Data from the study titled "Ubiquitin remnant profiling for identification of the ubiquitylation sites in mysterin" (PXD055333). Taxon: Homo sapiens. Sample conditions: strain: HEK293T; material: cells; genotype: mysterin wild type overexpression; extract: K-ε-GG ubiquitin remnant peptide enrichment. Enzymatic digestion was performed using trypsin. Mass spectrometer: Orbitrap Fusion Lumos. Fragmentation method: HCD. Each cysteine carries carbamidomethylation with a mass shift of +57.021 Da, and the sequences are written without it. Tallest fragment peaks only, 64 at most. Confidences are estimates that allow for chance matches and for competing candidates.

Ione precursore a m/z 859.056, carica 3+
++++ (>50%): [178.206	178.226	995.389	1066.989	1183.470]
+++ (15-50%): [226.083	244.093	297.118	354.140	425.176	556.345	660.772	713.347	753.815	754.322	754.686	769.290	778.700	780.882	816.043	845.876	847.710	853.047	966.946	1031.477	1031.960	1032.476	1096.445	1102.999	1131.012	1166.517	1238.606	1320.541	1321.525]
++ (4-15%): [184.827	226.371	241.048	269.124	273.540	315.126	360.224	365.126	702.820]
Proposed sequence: ENAGAAEK(+114.04)AISVHSTPEGCSSACK
How sure: 0.99
Other contenders: none close
Molecular formula: C102H167N33O41S2 | Intensity explained: 63% | From protein: Insulin-like growth factor 2 mRNA-binding protein 1 (IGF2BP1, Q9NZI8) | Protein positions: 235-258 | Organism: Homo sapiens | Neutral mass: 2574.146 Da
Ions assigned: b2-H2O = 226.083, b2 = 244.093, b3-H2O = 297.118, b3 = 315.126, b4-H2O = 354.140, b5-H2O = 425.176, y12²⁺ = 660.772, y14²⁺ = 753.815, y14²⁺ iso1 = 754.322, y7 = 769.290, y23³⁺ = 816.043, y16²⁺ = 845.876, prec-H2O³⁺ = 853.047, y17²⁺ = 966.946, y9 = 995.389, y18²⁺ = 1031.477, y19²⁺ = 1066.989, y10 = 1096.445, y21²⁺ = 1131.012, y22²⁺ = 1166.517, y11 = 1183.470, b12-NH3 = 1238.606, y12 = 1320.541